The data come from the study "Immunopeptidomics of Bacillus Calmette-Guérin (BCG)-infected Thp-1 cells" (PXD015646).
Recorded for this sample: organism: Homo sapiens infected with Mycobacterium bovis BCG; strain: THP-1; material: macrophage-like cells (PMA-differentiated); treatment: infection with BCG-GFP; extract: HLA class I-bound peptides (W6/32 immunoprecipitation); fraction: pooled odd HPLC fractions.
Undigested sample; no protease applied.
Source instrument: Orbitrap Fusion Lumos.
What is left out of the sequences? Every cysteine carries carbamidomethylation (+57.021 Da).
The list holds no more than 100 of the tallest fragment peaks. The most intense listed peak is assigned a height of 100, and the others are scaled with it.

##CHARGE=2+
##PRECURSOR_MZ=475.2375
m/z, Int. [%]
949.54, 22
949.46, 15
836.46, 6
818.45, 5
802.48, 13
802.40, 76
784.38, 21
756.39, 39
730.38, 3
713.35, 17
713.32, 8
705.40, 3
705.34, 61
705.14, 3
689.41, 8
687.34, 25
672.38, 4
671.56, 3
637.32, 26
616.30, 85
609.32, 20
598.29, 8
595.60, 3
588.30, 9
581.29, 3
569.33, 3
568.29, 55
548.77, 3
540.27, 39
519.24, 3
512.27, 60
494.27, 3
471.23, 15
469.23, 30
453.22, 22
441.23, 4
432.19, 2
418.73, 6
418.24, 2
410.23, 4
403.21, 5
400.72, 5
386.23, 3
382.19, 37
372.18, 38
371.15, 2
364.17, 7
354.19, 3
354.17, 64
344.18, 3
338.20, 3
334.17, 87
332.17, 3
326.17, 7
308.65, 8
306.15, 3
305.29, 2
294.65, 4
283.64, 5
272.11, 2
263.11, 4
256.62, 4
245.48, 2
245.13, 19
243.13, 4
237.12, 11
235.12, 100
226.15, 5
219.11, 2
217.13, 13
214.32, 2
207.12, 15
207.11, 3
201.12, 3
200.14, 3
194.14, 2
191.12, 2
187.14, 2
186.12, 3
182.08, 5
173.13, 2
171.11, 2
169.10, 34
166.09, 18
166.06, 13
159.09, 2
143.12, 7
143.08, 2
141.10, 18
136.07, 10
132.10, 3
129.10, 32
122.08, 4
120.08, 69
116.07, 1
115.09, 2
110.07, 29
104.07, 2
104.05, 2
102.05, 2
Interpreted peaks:
ion	m/z
y1	166.09
y2	237.12
y3	334.17
y4	471.23
y5	568.29
y6	705.34
y7	802.40
b2	245.13
b3	382.19
b5	616.30
b5²⁺	308.65
b6	713.35
b7	784.38
y2-H2O	219.11
y4-H2O	453.22
b3-H2O	364.17
b5-H2O	598.29
a2	217.13
a3	354.19
a5	588.30
a7	756.39
precursor	949.46
int(PA-CO)	141.10
int(PA)	169.10
int(PH-CO)	207.12
int(PH)	235.12
int(HPA)	306.15
int(PHP)	332.17
int(HPH)	372.18
int(PHPA)	403.21
int(PHPH)	469.23
int(PHPHPA)	637.32
Imm-H	110.07
Imm-F	120.08
Proposed peptide: FPHPHPAF, secure, 99%
PTMs: none
Elemental formula: C48H60N12O9
Calculated mass: 948.4606 Da
Precursor neutral mass: 948.460 Da
Order not fixed by the main ion series: none